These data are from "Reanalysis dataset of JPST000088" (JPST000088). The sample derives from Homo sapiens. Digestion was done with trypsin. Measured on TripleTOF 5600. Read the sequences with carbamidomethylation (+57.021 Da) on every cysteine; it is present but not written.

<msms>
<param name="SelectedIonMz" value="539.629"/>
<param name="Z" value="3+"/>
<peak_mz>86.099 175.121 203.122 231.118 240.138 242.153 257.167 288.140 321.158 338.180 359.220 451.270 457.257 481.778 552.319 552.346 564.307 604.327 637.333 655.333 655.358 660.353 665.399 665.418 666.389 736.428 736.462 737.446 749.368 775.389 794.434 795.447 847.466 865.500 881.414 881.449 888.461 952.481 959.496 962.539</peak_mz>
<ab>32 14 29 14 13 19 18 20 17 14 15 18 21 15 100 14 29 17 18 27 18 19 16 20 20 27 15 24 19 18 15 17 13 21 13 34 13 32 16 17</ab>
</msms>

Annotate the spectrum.
175.121 -> y1+; 338.180 -> y2+; 451.270 -> y3+; 552.319 -> y4+; 665.399 -> y5+; 736.428 -> y6+; 865.500 -> y7+; 962.539 -> y8+; 481.778 -> y8++; 242.153 -> b3+; 655.333 -> b7+; 881.449 -> b9+; 952.481 -> b10+; 321.158 -> y2-NH3+; 847.466 -> y7-H2O+; 637.333 -> b7-H2O+; 86.099 -> Imm-L/I

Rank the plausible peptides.
#1 LGALQGDPEALTLYR, 99%

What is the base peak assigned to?
For m/z 552.319, the assignment is y4+: the last 4 residues (TLYR), charge 1+.

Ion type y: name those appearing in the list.
y1, y2, y3, y4, y5, y6, y7 and y8.

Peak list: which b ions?
b3, b7, b9 and b10.

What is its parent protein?
Vacuolar protein sorting-associated protein 18 homolog (VPS18, Q9P253), residues 503 to 517.